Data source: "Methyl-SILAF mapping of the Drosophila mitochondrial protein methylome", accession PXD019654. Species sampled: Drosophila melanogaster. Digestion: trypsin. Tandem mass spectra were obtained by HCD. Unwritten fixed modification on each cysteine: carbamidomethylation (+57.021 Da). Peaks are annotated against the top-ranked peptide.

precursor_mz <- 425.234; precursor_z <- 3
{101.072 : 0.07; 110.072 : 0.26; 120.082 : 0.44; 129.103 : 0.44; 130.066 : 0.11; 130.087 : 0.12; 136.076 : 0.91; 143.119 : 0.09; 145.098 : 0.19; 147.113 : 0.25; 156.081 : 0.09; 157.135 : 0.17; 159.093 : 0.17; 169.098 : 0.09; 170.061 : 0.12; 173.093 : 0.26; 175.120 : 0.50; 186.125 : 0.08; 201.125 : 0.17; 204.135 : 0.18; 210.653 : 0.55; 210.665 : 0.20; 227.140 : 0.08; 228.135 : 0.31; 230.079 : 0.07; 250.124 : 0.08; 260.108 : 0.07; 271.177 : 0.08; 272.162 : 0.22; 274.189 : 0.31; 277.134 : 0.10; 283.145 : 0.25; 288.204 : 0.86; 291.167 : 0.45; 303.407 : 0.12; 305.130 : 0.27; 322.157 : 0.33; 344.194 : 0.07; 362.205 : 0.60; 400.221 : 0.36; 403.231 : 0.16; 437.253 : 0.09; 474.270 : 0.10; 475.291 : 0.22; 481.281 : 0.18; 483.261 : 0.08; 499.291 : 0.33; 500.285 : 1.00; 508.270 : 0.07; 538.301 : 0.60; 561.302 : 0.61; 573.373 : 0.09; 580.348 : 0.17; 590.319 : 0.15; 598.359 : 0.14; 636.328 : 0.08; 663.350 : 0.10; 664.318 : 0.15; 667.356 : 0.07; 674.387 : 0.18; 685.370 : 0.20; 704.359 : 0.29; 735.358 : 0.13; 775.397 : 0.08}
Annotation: 101.07 -> imm(Q) | 129.10 -> y1-H2O | 130.09 -> y1-NH3 | 145.10 -> a2 | 147.11 -> y1 | 173.09 -> b2 | 186.13 -> y2-H2O | 204.14 -> y2 | 272.16 -> b3 | 291.17 -> y3 | 344.19 -> y4-H2O | 362.21 -> y4 | 400.22 -> b4 | 475.29 -> y5 | 481.28 -> b5-H2O | 499.29 -> b5 | 590.32 -> y6 | 704.36 -> y7 | 775.40 -> y8
Top hit: TAVQVANDLASGK
How sure: 90%
PTMs: none
Calculated monoisotopic mass: 1272.6674 Da
Intensity explained: 29%
Cleavages seen: 11 of 12
From protein: Trifunctional enzyme subunit alpha, mitochondrial (Mtpalpha, Q9V397)
Protein positions: 254-266
Taxon: Drosophila melanogaster